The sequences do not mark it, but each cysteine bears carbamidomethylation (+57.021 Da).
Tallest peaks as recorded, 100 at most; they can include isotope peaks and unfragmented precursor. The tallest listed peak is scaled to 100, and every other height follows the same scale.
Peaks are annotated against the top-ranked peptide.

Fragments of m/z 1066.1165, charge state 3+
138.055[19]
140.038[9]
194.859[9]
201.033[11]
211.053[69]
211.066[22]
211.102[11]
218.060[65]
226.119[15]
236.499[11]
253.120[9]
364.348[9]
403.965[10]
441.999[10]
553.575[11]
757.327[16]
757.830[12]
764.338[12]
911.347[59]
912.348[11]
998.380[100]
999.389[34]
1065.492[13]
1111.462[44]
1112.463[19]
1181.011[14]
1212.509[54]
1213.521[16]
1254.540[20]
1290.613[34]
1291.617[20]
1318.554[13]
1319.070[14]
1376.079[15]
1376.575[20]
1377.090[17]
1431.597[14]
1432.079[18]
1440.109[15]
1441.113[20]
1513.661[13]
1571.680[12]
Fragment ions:
998.380 y9
218.060 b2
911.347 y8
1212.509 y11
1111.462 y10
999.389 y9 13C
1376.575 y25^2 13C
1112.463 y10 13C
757.327 y14^2
1213.521 y11 13C
1440.109 y26^2
1376.079 y25^2
1431.597 y26-NH3^2
1513.661 y14
1318.554 y24^2
757.830 y14^2 13C
912.348 y8 13C
Call: GCVQDEFCTRDGVTGPGFTLSGSCCQGSR via the M+1 peak
Posterior probability: 90%
Mods: only the fixed ones; Calculated mass: 3194.3274 Da; Share of listed intensity explained: 55%; Source protein: Ly6/PLAUR domain-containing protein 3 (LYPD3, O95274); Position in protein: 192-220; Organism: Homo sapiens; Precursor neutral mass: 3195.328 Da (M+1 peak)

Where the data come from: The specimen is from Homo sapiens. The digestion used trypsin. MS/MS fragmentation: HCD.